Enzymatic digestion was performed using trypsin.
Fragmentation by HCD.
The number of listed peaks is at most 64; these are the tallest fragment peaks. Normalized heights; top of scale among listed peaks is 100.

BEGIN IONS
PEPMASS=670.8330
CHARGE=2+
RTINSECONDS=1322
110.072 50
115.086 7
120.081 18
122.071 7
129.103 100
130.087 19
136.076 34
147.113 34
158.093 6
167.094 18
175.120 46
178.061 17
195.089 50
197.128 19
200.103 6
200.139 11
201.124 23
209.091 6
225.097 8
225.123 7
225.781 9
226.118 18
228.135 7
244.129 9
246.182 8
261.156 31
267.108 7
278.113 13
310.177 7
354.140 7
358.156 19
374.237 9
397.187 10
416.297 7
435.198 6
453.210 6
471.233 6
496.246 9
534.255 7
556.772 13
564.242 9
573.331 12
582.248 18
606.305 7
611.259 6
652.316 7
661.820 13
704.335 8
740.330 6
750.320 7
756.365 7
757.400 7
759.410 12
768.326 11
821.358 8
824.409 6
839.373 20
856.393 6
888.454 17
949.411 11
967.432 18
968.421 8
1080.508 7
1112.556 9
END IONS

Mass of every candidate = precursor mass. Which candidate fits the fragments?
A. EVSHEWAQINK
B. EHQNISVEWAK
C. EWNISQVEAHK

Final answer: A, EVSHEWAQINK.

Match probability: 0.99
Marked peaks:
147.11  y1
261.16  y2
374.24  y3
573.33  y5
759.41  y6
888.45  y7
1112.56  y9
556.77  y9++
606.31  y10++
453.21  b4
582.25  b5
768.33  b6
839.37  b7
967.43  b8
1080.51  b9
129.10  y1-H2O
130.09  y1-NH3
244.13  y2-NH3
435.20  b4-H2O
564.24  b5-H2O
750.32  b6-H2O
821.36  b7-H2O
949.41  b8-H2O
201.12  a2
740.33  a6
661.82  precursor-H2O++
200.10  internal-AQ
200.14  internal-IN-CO
225.10  internal-SH
228.14  internal-IN
267.11  internal-HE
354.14  internal-SHE
110.07  immonium H